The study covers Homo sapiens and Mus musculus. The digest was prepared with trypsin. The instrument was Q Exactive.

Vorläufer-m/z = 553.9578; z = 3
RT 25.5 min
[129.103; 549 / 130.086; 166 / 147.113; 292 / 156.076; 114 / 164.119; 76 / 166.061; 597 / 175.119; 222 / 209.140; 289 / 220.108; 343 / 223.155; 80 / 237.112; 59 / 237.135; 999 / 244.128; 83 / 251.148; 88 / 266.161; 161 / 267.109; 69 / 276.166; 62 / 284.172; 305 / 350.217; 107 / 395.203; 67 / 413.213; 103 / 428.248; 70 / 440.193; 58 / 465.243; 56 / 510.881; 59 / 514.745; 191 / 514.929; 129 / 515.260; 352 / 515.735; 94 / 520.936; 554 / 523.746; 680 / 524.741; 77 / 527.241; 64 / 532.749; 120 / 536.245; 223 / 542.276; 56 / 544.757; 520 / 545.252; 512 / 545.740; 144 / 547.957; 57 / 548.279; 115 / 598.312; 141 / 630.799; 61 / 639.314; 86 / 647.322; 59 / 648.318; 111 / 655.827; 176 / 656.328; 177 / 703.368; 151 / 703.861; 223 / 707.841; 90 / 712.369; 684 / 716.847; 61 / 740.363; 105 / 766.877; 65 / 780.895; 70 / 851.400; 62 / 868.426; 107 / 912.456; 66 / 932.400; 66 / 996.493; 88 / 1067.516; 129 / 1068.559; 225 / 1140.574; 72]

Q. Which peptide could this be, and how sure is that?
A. VHLDKAQQNNVEHK
Match probability: 99%

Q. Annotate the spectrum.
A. y1-H2O (129.103), y1-NH3 (130.086), y1 (147.113), a2 (209.140), b2 (237.135), y2-H2O (266.161), y2 (284.172), b3 (350.217), y3-H2O (395.203), y3 (413.213), LDKA internal (428.248), b4 (465.243), y13³⁺ (520.936), parent-H2O³⁺ (547.957), parent-NH3³⁺ (548.279), y10²⁺ (598.312), y11-NH3²⁺ (647.322), y11²⁺ (655.827), y11²⁺ isotope (656.328), y12-H2O²⁺ (703.368), y12-NH3²⁺ (703.861), y12²⁺ (712.369), y6 (740.363), y13²⁺ (780.895), y7-NH3 (851.400), y7 (868.426), y8 (996.493), y9 (1067.516)